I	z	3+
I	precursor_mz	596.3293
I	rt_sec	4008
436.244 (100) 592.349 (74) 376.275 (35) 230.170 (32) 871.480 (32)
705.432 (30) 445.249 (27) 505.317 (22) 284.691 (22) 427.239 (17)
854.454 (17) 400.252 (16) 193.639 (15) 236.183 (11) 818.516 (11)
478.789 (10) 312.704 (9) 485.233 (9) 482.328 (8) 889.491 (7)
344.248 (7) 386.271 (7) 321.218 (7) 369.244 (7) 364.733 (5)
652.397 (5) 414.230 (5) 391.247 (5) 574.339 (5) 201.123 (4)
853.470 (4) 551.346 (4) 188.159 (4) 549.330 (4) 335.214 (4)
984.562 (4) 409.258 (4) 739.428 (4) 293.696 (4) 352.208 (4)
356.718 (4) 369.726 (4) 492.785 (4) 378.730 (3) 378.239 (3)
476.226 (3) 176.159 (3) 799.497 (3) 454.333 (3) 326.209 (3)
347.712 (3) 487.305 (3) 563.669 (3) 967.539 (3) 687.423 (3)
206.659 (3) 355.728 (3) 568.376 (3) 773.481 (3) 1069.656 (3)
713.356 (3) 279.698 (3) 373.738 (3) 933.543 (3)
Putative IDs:
* [TMT6plex]-RIS[Phospho]TSDILSEK[TMT6plex] (85%)
* [TMT6plex]-RIST[Phospho]SDILSEK[TMT6plex] (15%)
Chemical formula: C68[13C]8H134N17[15N]2O27P
Error: +1.0 ppm
Intensity explained: 66%
Bond coverage: 7 of 10
Taxon: Homo sapiens
Measured neutral mass: 1785.966 Da
Peak identities for the first candidate:
b1++: 193.639
int(LS): 201.123
tag ion: 230.170
b3-H3PO4++: 284.691
b4-H3PO4++: 335.214
y1: 376.275
b5-H3PO4++: 378.730
b1: 386.271
b6-H3PO4++: 436.244
b6-H2O++: 476.226
b2-NH3: 482.328
b6++: 485.233
y2-H2O: 487.305
b7-H3PO4++: 492.785
y2: 505.317
b8-H3PO4++: 549.330
precursor-H3PO4+++: 563.669
b3-H3PO4: 568.376
y3-H2O: 574.339
y3: 592.349
y4-H2O: 687.423
y4: 705.432
y5: 818.516
b6-H3PO4: 871.480
y6: 933.543
b7-H3PO4: 984.562

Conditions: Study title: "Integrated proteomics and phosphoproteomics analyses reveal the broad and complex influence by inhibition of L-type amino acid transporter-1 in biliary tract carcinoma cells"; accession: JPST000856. The biological material was derived from Homo sapiens. Recorded for this sample: strain: KKU-213; material: biliary tract cancer cells; extract: IMAC phosphopeptide enrichment. Cleavage enzyme: trypsin. Instrument | Q Exactive.